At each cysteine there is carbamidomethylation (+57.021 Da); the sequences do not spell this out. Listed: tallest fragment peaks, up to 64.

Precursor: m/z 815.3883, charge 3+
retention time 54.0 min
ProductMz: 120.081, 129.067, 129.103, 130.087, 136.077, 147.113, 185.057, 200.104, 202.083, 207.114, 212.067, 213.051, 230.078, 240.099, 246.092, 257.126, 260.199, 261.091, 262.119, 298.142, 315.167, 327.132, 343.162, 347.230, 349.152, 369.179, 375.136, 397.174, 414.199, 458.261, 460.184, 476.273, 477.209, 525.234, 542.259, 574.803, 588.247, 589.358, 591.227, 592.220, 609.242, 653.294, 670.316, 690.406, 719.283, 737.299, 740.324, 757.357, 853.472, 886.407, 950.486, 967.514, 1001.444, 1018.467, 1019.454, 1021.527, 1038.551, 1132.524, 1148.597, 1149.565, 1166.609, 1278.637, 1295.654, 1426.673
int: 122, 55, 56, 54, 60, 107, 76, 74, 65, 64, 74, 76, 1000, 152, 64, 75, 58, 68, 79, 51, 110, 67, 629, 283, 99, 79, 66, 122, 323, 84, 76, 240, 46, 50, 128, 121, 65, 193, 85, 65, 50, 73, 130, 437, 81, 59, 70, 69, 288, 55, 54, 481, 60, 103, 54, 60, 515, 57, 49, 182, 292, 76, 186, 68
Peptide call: DNLAQQSFNMEQANYTIQ(deam)SLK
ID confidence: 99%
Monoisotopic mass: 2443.1326 Da
Species: Homo sapiens
Measured neutral mass: 2443.143 Da
Order taken from the database: D1-N2, F8-N9
Fragment assignments:
| m/z | ion |
|---|---|
| 230.08 | b2 |
| 343.16 | b3 |
| 1038.55 | y9 |
| 967.51 | y8 |
| 690.41 | y6 |
| 414.20 | b4 |
| 1166.61 | y10 |
| 853.47 | y7 |
| 347.23 | y3 |
| 476.27 | y4 |
| 589.36 | y5 |
| 1295.65 | y11 |
| 670.32 | b6 |
| 542.26 | b5 |
| 120.08 | F immonium |
| 397.17 | b4-NH3 |
| 574.80 | y10-H2O^2+ |
| 315.17 | a3 |
| 147.11 | y1 |
| 1018.47 | b9 |
| 349.15 | internal-SFN |
| 458.26 | y4-H2O |
| 262.12 | internal-FN |
| 213.05 | b2-NH3 |
| 1278.64 | y11-NH3 |
| 257.13 | internal-QQ |
| 212.07 | b2-H2O |
| 200.10 | internal-AQ |
| 653.29 | b6-NH3 |
| 740.32 | b7-NH3 |
| 757.36 | b7 |
| 261.09 | internal-ME |
| 375.14 | internal-NME |
| 202.08 | a2 |
| 246.09 | internal-NM |
| 1021.53 | y9-NH3 |
| 136.08 | Y immonium |
| 1001.44 | b9-NH3 |
| 260.20 | y2 |
| 129.10 | y1-H2O |
| 886.41 | b8-H2O |
| 950.49 | y8-NH3 |
| 130.09 | y1-NH3 |
| 525.23 | b5-NH3 |
| 1148.60 | y10-H2O |
| 477.21 | internal-QSFN |

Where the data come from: This sample is of Homo sapiens origin. The digestion used trypsin. For these spectra the fragmentation method was HCD.